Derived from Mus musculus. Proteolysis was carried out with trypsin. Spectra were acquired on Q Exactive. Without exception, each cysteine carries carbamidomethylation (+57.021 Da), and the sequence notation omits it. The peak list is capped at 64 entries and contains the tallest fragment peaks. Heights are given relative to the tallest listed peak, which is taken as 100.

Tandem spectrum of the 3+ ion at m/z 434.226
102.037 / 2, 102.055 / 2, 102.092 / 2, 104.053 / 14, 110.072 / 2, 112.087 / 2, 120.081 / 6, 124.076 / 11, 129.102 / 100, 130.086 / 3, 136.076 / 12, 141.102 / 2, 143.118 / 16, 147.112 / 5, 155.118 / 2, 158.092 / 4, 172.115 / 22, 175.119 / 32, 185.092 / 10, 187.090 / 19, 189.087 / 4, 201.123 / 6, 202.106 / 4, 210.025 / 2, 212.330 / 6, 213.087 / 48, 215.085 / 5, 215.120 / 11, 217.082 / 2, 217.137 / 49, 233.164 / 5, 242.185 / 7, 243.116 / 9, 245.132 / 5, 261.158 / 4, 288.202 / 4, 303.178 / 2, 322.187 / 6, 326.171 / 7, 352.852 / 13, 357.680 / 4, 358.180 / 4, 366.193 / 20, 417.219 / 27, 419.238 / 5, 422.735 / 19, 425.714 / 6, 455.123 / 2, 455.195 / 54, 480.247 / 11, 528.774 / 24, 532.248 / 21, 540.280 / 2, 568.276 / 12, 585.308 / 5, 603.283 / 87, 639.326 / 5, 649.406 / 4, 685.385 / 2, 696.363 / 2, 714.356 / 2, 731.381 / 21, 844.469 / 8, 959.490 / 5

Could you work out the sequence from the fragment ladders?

The uncharged mass of the precursor at m/z 434.226 (3+) is 1299.656 Da.

y series, read from the C-terminus, starting from water plus a proton (19.018):
y1 175.119: +156.101 = R
y2 303.178: +128.059 = Q
y3 417.219: +114.041 = N
y4 532.248: +115.029 = D
y5 603.283: +71.035 = A
y6 731.381: +128.098 = K
y7 844.469: +113.088 = L/I
y8 959.490: +115.021 = D
Going from the last y ion to the whole peptide (MH+): 341.17 = residues left unassigned

Combined: <gap 341.17>DLKADNQR. These steps give only the mass of each gap. Read L as L or I.

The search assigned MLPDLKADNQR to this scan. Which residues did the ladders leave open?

Gap 341.17 -> MLP (341.177)
Calculated mass 1299.661 Da; observed 1299.656 Da.

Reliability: high
Fragment matches: imm(M) (104.053), imm(R-NH3) (112.087), y1-NH3 (158.092), y1 (175.119), int PD-CO (185.092), int PD (213.087), a2 (217.137), int LK (242.185), b2 (245.132), y2 (303.178), int LPD (326.171), y9 3+ (352.852), y6-NH3 2+ (357.680), y6 2+ (366.193), y3 (417.219), y7 2+ (422.735), y8 2+ (480.247), y9 2+ (528.774), y4 (532.248), y5 (603.283), y6-NH3 (714.356), y6 (731.381), y7 (844.469), y8 (959.490)